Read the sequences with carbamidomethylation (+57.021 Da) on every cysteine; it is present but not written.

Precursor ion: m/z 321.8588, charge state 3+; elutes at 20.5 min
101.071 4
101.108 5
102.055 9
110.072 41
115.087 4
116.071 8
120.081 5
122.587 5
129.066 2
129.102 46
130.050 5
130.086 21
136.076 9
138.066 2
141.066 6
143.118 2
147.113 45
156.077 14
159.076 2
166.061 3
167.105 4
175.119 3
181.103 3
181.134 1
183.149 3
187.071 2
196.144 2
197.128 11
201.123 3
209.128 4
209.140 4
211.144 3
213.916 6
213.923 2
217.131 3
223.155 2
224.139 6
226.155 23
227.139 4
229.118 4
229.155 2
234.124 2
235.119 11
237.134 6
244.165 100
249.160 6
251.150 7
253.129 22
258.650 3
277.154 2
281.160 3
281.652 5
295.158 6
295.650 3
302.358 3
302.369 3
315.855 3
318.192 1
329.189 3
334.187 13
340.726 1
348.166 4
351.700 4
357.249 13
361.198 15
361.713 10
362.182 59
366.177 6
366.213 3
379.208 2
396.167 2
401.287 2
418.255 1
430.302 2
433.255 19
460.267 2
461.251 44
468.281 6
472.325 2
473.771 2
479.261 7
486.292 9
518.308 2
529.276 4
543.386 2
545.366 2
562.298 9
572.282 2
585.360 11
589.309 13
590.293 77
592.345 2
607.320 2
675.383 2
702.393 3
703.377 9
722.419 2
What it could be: {"QLHVELPK": "firm, 99%"}
Explained intensity: 74%; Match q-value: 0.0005; Precursor neutral mass: 962.555 Da; Order not fixed by the main ion series: none
Interpreted peaks: {"101.071": "a(1)", "101.108": "imm K", "102.055": "imm E", "110.072": "imm H", "122.587": "y(2)²⁺", "129.102": "y(1)-H2O", "130.086": "y(1)-NH3", "147.113": "y(1)", "181.103": "b(3)-H2O²⁺", "183.149": "internal LP-CO", "201.123": "internal VE-CO", "209.140": "internal HV-CO", "211.144": "internal LP", "223.155": "internal LH-CO", "224.139": "b(2)-H2O", "226.155": "y(2)-H2O", "227.139": "y(2)-NH3", "229.118": "internal VE", "237.134": "internal HV", "244.165": "y(2)", "251.150": "internal LH", "295.158": "b(5)-H2O²⁺", "295.650": "b(5)-NH3²⁺", "315.855": "p-H2O³⁺", "348.166": "internal HVE-H2O", "351.700": "b(6)-H2O²⁺", "357.249": "y(3)", "361.198": "b(3)-H2O", "361.713": "y(6)²⁺", "362.182": "b(3)-NH3", "366.177": "internal HVE", "379.208": "b(3)", "418.255": "y(7)²⁺", "460.267": "b(4)-H2O", "461.251": "b(4)-NH3", "468.281": "y(4)-H2O", "479.261": "internal LHVE", "486.292": "y(4)", "585.360": "y(5)", "589.309": "b(5)-H2O", "590.293": "b(5)-NH3", "607.320": "b(5)", "702.393": "b(6)-H2O", "703.377": "b(6)-NH3", "722.419": "y(6)"}

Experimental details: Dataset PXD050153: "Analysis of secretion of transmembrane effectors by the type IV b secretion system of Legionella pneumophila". Organism: Legionella pneumophila. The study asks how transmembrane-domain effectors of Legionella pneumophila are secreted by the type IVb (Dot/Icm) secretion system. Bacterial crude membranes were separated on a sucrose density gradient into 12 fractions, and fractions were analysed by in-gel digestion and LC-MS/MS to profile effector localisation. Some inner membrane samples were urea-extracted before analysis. Enzymatic digestion was performed using trypsin. Fragmentation was carried out by HCD, with Q Exactive as the instrument.